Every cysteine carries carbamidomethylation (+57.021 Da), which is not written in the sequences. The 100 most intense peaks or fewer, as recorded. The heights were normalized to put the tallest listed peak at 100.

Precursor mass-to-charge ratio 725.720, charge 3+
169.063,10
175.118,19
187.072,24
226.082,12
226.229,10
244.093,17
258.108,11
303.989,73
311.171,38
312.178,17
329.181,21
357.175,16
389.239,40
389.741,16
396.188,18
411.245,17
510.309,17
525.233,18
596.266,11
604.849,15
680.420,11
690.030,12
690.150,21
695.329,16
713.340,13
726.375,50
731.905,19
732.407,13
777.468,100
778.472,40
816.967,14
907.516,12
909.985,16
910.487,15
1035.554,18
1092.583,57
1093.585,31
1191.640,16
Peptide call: EGGLGEAVLSAVGEEPGIVVHR, probability 99%
Mods: none
Molecular formula: C94H155N27O32
Calculated mass: 2174.1331 Da
Explained intensity: 74%
Backbone bonds with an ion: 14 of 21
Source protein: transketolase (tktb, Q6PHI8)
Observed mass: 2174.138 Da
Peak annotations: b(2)-H2O = 169.063 | y(1) = 175.118 | b(2) = 187.072 | b(3)-H2O = 226.082 | b(3) = 244.093 | int GEA = 258.108 | y(2) = 312.178 | a(4) = 329.181 | b(4) = 357.175 | y(7)++ = 389.239 | y(7)++ 13C = 389.741 | b(5)-H2O = 396.188 | y(3) = 411.245 | y(4) = 510.309 | b(6)-H2O = 525.233 | b(7)-H2O = 596.266 | y(6) = 680.420 | b(8)-H2O = 695.329 | b(8) = 713.340 | y(14)++ = 731.905 | y(14)++ 13C = 732.407 | y(7) = 777.468 | y(7) 13C = 778.472 | y(16)++ = 816.967 | y(18)++ = 909.985 | y(18)++ 13C = 910.487 | y(9) = 1035.554 | y(10) = 1092.583 | y(10) 13C = 1093.585 | y(11) = 1191.640

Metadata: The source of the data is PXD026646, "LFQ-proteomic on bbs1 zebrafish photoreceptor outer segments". The sample was obtained from Danio rerio. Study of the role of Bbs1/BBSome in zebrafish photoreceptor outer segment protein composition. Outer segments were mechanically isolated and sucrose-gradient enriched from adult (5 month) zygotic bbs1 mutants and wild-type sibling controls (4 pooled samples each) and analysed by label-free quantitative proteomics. Conditions of this sample: material: photoreceptor outer segments (retina); genotype: wild type sibling; time: adult, 5 months; extract: sucrose gradient enriched outer segments. Digestion of the proteins employed trypsin. Instrument: Q Exactive HF; fragmentation: HCD.